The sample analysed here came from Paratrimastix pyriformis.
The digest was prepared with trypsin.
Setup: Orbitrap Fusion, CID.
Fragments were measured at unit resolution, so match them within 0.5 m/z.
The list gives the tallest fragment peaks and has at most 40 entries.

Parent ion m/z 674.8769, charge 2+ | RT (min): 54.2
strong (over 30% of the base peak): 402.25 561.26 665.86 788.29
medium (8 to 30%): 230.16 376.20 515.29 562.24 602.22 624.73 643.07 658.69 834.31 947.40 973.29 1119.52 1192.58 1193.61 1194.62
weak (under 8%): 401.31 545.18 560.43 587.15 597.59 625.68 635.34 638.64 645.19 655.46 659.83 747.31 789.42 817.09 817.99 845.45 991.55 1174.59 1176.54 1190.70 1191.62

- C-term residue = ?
  K = lysine.

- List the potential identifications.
  [TMT6plex]-GDLSADGQK[TMT6plex]
Conf.: 99%

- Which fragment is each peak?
  y1 376.20 | b2 402.25 | b3 515.29 | y3 561.26 | y3 isotope 562.24 | b4 602.22 | a5 645.19 | precursor-H2O 2+ 665.86 | y5 747.31 | b6 788.29 | b6 isotope 789.42 | y6 834.31 | b7 845.45 | y7 947.40 | b8 973.29

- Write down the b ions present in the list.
  b2, b3, b4, b6, b7 and b8.